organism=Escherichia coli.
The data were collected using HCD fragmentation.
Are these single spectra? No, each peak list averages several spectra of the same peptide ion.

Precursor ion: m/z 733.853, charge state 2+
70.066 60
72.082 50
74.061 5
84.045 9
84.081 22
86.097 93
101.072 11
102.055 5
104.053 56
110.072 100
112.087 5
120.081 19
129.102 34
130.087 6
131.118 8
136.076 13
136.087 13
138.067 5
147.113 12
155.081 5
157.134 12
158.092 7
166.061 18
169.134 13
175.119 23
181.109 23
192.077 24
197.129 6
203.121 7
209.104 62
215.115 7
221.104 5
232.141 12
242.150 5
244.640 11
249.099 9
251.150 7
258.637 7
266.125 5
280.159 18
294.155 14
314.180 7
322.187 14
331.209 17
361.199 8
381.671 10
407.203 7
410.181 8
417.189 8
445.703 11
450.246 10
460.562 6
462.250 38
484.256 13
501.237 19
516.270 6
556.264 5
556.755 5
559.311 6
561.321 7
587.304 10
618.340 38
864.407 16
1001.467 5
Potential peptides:
#1 AHLQHM[Oxidation]DGVMVGR, probability 98%
Modifications: oxidation on M6; Chemical formula: C60H99N21O18S2; Monoisotopic mass: 1465.6918 Da; Backbone bonds with an ion: 10 of 12; Source protein: tRNA-dihydrouridine(20/20a) synthase (dusA, P32695); Location: 237-249
Matched peaks: [(110.072, "Imm-H"), (86.097, "Imm-L/I"), (209.104, "b2"), (104.053, "Imm-M"), (72.082, "Imm-V"), (462.250, "y4"), (618.340, "y6"), (175.119, "y1"), (181.109, "a2"), (331.209, "y3"), (322.187, "b3"), (232.141, "y2"), (101.072, "Imm-Q"), (587.304, "b5"), (450.246, "b4"), (84.045, "Imm-Q-17"), (215.115, "y2-17"), (251.150, "internal-HL"), (158.092, "y1-17"), (314.180, "y3-17"), (561.321, "y5"), (516.270, "internal-HLQH"), (559.311, "a5"), (242.150, "internal-LQ"), (112.087, "Imm-R-17"), (266.125, "internal-QH")]